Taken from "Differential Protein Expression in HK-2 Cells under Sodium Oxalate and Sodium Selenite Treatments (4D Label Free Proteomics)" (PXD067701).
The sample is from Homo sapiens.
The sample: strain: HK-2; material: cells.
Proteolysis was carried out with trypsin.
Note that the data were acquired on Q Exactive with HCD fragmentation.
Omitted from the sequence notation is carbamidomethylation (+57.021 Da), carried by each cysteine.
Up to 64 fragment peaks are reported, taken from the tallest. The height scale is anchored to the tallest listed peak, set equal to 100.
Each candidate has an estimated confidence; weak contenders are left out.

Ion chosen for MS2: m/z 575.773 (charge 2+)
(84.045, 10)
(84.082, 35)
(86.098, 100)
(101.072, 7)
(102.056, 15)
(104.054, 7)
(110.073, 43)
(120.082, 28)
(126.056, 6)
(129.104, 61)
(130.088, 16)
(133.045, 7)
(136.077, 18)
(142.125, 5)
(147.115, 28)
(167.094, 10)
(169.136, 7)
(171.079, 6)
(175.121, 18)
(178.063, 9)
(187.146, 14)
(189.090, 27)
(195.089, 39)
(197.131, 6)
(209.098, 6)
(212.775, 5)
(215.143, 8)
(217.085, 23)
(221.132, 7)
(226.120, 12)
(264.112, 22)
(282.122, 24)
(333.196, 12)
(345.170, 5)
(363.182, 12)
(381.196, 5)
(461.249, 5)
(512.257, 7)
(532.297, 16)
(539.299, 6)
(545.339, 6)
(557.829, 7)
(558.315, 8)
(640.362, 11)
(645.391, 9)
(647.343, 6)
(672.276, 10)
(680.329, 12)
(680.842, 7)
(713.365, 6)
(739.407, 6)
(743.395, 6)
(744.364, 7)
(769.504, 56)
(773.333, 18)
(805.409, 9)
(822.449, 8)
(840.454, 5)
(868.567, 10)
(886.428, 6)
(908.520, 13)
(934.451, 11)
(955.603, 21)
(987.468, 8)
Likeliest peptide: SEECIAQWK [almost certain]
Chemical formula: C49H75N13O17S; Monoisotopic mass: 1149.5125 Da; Share of listed intensity explained: 42%; Bonds covered: 7 of 8; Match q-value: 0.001; Measured neutral mass: 1149.531 Da
Marked peaks:
84.045,imm(E-18)
84.082,imm(K-17)
86.098,imm(L/I)
101.072,imm(Q)
102.056,imm(E)
129.104,y(1)-18
130.088,y(1)-17
133.045,imm(C(cam))
147.115,y(1)
189.090,a(2)
217.085,b(2)
333.196,y(2)
461.249,y(3)
532.297,y(4)
645.391,y(5)
672.276,b(6)-18
805.409,y(6)
934.451,y(7)